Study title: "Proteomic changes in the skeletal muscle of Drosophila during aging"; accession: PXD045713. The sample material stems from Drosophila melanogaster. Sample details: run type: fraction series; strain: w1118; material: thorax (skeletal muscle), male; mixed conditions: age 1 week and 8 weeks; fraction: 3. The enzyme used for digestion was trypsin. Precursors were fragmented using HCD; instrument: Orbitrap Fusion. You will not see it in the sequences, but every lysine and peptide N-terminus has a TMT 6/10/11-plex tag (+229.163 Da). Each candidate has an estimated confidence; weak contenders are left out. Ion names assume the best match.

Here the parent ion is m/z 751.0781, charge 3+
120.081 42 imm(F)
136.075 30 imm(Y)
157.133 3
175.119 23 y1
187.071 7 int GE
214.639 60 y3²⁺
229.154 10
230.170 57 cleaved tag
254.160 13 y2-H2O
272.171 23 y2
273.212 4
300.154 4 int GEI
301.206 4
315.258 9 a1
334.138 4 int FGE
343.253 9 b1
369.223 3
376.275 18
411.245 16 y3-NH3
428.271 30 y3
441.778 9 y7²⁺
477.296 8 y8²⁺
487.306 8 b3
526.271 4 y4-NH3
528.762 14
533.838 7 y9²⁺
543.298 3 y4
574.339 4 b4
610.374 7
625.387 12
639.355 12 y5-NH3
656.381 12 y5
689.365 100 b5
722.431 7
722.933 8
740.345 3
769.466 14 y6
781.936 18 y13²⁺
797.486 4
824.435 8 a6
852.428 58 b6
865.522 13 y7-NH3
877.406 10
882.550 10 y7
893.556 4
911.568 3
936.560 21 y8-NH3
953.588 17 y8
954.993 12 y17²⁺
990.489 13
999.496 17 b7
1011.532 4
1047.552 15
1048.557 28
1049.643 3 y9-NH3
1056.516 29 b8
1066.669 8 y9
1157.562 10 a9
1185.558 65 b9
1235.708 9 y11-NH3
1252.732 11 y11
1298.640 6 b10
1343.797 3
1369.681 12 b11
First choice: LGSSDYFGEIALLLDRPR 99%
Modified residues: only the fixed ones | Elemental formula: C99[13C]4H164N25[15N]O30 | Theoretical neutral mass: 2250.2211 Da | Precursor mass error: -3.8 ppm | Cleavages seen: 16 of 17 | Neutral mass: 2250.212 Da | Residues whose order the peaks leave open: G2-S3